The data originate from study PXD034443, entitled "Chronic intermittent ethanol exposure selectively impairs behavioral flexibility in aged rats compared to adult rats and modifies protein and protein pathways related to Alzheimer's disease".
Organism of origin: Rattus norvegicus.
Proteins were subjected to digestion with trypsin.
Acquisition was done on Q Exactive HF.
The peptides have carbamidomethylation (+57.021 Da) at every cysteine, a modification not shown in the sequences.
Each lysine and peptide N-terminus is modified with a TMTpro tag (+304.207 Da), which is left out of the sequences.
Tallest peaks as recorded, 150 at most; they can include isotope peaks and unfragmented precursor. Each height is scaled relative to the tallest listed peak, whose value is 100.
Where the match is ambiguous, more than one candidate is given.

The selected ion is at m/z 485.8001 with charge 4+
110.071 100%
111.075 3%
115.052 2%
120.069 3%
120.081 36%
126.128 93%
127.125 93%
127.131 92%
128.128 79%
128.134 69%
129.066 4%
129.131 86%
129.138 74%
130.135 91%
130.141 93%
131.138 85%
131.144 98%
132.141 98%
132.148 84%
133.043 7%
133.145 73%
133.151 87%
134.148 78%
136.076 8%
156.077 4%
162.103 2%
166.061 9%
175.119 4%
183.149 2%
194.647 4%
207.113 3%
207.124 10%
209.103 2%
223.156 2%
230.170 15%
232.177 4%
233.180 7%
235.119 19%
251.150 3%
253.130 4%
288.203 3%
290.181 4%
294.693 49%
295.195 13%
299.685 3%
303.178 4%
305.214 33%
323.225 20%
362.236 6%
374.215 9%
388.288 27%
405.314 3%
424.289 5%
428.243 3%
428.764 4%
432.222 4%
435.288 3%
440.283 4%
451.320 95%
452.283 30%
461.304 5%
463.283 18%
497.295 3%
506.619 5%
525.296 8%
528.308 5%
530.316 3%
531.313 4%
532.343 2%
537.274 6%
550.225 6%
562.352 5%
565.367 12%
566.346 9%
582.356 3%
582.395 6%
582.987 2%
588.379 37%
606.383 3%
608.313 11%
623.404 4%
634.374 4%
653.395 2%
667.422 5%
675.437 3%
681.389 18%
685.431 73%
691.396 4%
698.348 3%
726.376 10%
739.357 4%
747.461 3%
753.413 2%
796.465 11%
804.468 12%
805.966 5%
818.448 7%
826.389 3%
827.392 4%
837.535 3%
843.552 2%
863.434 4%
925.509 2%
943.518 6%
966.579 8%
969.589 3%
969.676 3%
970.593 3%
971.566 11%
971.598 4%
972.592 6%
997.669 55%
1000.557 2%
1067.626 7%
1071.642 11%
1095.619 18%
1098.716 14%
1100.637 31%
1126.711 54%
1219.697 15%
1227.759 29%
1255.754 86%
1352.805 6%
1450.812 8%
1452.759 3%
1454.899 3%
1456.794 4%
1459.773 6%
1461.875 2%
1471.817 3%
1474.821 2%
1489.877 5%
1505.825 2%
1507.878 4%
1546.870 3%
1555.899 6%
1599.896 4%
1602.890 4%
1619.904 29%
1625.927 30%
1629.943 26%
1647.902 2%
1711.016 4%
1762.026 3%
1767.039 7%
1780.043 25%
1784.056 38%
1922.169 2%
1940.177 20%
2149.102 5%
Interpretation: FLKEEPHK (0.99)
Chemical formula: C72[13C]21H149N15[15N]6O22; Calculated monoisotopic mass: 1939.1713 Da; Precursor error: +0.0 ppm; Explained intensity: 76%; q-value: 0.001; Neutral mass: 1939.171 Da; Residues whose order the peaks leave open: none
Annotated peaks: 110.071 Imm-H, 111.075 Imm-H iso1, 120.081 Imm-F, 126.128 reporter, 127.125 reporter, 127.131 reporter, 128.128 reporter, 128.134 reporter, 129.131 reporter, 129.138 reporter, 130.135 reporter, 130.141 reporter, 131.138 reporter, 131.144 reporter, 132.141 reporter, 132.148 reporter, 133.145 reporter, 133.151 reporter, 134.148 reporter, 207.124 int(PH-CO), 235.119 int(PH), 294.693 y(2)++, 295.195 y(2)++ iso1, 305.214 cleaved tag, 424.289 a(1), 451.320 y(1), 452.283 b(1), 497.295 b(7)+++, 562.352 int(KE), 565.367 b(2), 588.379 y(2), 667.422 y(3)-H2O, 675.437 int(LKE), 685.431 y(3), 691.396 int(KEE), 796.465 y(4)-H2O, 925.509 y(5)-H2O, 943.518 y(5), 969.676 a(3), 970.593 parent++, 997.669 b(3), 1098.716 a(4), 1126.711 b(4), 1227.759 a(5), 1255.754 b(5), 1352.805 b(6), 1461.875 a(7), 1489.877 b(7), 1940.177 parent